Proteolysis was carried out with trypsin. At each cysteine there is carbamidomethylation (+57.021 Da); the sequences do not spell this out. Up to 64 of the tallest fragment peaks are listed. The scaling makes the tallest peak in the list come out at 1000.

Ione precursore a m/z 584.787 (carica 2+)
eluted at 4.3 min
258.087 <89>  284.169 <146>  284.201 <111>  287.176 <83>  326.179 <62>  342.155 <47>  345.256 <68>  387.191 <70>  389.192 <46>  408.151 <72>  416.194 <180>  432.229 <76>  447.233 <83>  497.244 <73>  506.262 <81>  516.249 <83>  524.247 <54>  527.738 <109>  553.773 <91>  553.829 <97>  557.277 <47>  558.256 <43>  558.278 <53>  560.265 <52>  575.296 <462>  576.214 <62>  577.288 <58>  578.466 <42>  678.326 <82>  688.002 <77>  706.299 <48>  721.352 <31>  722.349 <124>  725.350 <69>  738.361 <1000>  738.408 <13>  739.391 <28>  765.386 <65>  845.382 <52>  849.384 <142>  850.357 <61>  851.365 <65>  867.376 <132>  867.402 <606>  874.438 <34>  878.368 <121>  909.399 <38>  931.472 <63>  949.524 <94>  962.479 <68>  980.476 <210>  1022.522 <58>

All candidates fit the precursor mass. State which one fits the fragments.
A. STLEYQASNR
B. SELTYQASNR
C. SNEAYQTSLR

A; STLEYQASNR. Count of matched b and y ions: 6 for A, 4 for B and 0 for C.

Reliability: confident, 99%
Explained peaks: y6 (738.361), y7 (867.402), y5 (575.296), y8 (980.476), y7-H2O (849.384), b6 (722.349), y4 (447.233), y8-H2O (962.479), y5-H2O (557.277), y5-NH3 (558.256)